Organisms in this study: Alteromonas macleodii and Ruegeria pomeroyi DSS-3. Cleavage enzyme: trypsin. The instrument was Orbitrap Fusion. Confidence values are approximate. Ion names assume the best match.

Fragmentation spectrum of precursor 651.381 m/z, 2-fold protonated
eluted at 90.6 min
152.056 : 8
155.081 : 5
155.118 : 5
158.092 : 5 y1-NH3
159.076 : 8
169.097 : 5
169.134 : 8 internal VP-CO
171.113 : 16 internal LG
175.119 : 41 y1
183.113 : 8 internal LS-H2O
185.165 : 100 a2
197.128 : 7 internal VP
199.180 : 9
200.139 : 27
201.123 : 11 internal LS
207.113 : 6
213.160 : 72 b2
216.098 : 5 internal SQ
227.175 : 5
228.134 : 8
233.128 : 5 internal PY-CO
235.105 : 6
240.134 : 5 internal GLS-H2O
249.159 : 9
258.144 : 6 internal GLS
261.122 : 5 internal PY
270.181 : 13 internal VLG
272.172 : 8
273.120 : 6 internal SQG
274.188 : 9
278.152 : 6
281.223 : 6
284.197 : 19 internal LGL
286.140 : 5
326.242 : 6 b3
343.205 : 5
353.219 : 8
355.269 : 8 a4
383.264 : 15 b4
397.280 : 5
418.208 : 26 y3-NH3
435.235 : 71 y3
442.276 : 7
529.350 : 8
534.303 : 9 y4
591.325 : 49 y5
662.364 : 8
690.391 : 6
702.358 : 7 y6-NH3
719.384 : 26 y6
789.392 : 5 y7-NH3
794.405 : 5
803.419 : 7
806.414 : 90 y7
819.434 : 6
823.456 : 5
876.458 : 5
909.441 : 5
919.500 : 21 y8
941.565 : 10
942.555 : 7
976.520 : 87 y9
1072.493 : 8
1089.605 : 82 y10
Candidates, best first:
1. LVLGLSQGVPYR, probability 99%
Modified residues: none; Chemical formula: C60H100N16O16; Theoretical neutral mass: 1300.7503 Da; Share of listed intensity explained: 78%; Source protein: N-acetylmuramoyl-L-alanine amidase (SPO2588, Q5LQA5); Residues: 45-56; Organism: Ruegeria pomeroyi; Order not fixed by the main ion series: L1-V2, P10-Y11